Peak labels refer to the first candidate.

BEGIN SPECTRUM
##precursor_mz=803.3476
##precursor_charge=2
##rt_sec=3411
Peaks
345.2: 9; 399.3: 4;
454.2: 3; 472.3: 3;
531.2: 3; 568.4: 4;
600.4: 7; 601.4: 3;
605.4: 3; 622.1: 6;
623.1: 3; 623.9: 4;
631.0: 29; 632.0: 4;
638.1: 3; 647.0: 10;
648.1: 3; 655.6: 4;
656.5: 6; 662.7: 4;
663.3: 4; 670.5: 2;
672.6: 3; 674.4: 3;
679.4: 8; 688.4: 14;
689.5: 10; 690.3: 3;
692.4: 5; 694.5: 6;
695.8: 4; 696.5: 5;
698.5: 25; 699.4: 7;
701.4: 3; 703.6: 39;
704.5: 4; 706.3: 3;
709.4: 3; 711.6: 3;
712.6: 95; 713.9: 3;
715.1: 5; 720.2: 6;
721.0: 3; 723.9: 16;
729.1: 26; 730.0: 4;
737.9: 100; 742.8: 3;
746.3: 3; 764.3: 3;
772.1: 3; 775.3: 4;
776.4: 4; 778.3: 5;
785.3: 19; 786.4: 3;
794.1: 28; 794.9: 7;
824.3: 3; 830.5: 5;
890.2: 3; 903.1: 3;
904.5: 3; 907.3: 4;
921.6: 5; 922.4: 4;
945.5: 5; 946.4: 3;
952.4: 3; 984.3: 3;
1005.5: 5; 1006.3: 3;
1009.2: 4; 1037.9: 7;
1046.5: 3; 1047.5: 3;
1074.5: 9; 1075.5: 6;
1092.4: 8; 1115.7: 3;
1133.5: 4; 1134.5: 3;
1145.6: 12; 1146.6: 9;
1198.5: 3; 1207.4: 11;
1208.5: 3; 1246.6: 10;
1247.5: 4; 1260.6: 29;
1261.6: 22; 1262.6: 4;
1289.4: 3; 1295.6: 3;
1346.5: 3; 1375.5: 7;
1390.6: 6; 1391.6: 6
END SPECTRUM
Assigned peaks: 737.9 b13++ | 794.1 precursor-H2O++ | 688.4 b12++ | 1207.4 b10 | 1074.5 b9-H2O | 1092.4 b9 | 1375.5 b12 | 778.3 b6 | 663.3 b5 | 907.3 b7 | 399.3 y4 | 1208.5 b10 13C | 890.2 b7-NH3
Peptide call: SWDNC[+57.0215]DEGKDPAVI (0.99)
Theoretical neutral mass: 1604.6777 Da
Precursor error: +1.8 ppm
Matched intensity: 24%

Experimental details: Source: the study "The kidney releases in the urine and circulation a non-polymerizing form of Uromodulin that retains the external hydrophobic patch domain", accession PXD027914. The sample was sourced from Homo sapiens. Sample conditions: method: Orbitrap Fusion Lumos, chymotrypsin digest, CID. Proteins were proteolysed with chymotrypsin. These are CID spectra. Expect fragment mass errors of up to 0.5 m/z.